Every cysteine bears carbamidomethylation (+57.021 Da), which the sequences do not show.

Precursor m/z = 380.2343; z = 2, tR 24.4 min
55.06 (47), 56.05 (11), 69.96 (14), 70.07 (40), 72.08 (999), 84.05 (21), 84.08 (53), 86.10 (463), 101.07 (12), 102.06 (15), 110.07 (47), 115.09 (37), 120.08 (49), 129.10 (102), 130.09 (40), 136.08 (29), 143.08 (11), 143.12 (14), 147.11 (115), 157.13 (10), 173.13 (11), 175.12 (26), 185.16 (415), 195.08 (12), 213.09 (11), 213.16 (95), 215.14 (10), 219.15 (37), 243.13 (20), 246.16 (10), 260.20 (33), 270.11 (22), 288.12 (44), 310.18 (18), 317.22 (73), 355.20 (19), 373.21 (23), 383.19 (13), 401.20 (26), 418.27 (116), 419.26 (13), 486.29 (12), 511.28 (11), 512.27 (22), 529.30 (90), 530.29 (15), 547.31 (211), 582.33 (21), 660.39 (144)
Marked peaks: [(147.11, "y1 +K"), (260.20, "y2 +L"), (317.22, "y3 +G"), (418.27, "y4 +T"), (547.31, "y5 +E"), (660.39, "y6 +L"), (213.16, "b2 +VL"), (129.10, "y1-H2O"), (130.09, "y1-NH3"), (529.30, "y5-H2O"), (185.16, "a2"), (215.14, "LE-CO internal"), (243.13, "LE internal"), (270.11, "ETG-H2O internal"), (288.12, "ETG internal"), (401.20, "LETG internal"), (72.08, "imm(V)"), (84.05, "imm(E-H2O)"), (84.08, "imm(K-NH3)"), (86.10, "imm(L/I)"), (102.06, "imm(E)")]
ID: VLETGLK 50% or VLETGIK 50%
I/L variants: identical fragment masses.

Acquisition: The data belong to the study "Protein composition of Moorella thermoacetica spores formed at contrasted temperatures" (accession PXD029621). The analysed material came from Moorella thermoacetica ATCC 39073. Protease: trypsin. How were the spectra acquired? On Exactive Plus, using HCD.